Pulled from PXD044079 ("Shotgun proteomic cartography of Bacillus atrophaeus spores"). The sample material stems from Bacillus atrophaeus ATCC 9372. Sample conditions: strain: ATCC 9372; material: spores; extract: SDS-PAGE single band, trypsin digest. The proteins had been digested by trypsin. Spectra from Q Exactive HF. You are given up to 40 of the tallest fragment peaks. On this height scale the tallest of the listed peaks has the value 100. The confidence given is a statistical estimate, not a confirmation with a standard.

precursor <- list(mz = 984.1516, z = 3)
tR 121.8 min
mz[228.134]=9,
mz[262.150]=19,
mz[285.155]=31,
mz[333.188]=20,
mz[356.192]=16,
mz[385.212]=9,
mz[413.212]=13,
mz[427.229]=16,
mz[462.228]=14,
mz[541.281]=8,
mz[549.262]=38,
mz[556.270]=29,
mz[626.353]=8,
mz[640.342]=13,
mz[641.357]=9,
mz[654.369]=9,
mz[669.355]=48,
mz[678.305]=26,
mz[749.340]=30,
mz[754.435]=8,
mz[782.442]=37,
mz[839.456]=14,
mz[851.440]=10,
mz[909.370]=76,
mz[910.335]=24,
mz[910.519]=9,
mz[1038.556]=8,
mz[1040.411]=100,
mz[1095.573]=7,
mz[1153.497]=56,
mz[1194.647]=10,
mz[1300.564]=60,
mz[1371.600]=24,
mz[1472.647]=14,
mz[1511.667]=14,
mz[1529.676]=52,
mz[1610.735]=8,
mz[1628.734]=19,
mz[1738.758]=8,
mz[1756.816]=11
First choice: GVQAAEILGAQGVQVGTAFLMC[Carbamidomethyl]AESEASR (very strong, 99%)
Elemental formula: C124H204N36O43S2
Theoretical neutral mass: 2949.4324 Da
Precursor mass error: +0.2 ppm
Explained intensity: 88%
Source protein: Probable nitronate monooxygenase (BATR1942_13470, A0ABN3ZDC5)
Residues: 219-247
Neutral mass: 2949.433 Da
Residues whose order the peaks leave open: G1-Q3, A10-Q11, S28-R29
Explained peaks:
mz,ion
228.13,int VQ
262.15,y2
285.16,b3
333.19,y3
356.19,b4
413.21,int QGVQ
427.23,b5
462.23,y4
549.26,y5
556.27,b6
641.36,a7
669.36,b7
678.31,y6
749.34,y7
782.44,b8
839.46,b9
909.37,y8
1038.56,b11
1040.41,y9
1095.57,b12
1153.50,y10
1194.65,b13
1300.56,y11
1371.60,y12
1472.65,y13
1511.67,y14-H2O
1529.68,y14
1610.74,y15-H2O
1628.73,y15